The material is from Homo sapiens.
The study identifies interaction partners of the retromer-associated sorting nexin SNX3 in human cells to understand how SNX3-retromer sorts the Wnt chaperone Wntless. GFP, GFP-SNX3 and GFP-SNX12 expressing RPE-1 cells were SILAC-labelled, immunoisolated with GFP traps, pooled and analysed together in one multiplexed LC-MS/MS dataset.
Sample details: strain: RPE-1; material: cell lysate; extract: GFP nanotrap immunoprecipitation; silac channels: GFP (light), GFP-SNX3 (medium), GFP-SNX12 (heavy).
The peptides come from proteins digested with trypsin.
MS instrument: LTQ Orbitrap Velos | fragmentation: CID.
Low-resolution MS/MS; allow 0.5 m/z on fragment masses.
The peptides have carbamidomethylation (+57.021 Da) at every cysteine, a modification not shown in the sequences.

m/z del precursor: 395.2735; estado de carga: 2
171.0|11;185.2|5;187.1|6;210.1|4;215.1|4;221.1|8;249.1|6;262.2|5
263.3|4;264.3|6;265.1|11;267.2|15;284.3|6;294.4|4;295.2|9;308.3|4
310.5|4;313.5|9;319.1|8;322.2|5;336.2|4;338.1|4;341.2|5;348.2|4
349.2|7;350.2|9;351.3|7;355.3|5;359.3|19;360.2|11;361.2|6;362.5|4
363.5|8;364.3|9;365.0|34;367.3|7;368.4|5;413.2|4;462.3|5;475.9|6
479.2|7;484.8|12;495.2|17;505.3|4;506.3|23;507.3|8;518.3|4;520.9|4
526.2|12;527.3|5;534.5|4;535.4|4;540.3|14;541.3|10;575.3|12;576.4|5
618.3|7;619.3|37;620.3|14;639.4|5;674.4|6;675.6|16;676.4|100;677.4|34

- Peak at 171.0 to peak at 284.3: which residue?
  The interval measures 113.3 and matches leucine or isoleucine (L/I), residue mass 113.1.

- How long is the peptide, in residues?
  Length: 7 residues.

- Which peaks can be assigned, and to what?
  264.3 is y2 +IK(+4) | 506.3 is y4 +EI | 619.3 is y5 +I | 676.4 is y6 +G | 171.0 is b2 +IG | 284.3 is b3 +I | 413.2 is b4 +E | 526.2 is b5 +I | 639.4 is b6 +I | 359.3 is y3-H2O | 507.3 is y4+i | 527.3 is b5+i | 620.3 is y5+i | 677.4 is y6+i

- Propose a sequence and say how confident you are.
  IGIEIIK(+4)
Match confidence: 0.99

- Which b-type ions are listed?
  b2, b3, b4, b5 and b6.

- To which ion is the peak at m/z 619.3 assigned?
  The signal at m/z 619.3 corresponds to y5, namely the last 5 residues (IEIIK), charge 1+.

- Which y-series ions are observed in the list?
  y2, y4, y5 and y6.

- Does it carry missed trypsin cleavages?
  Missed sites: 0.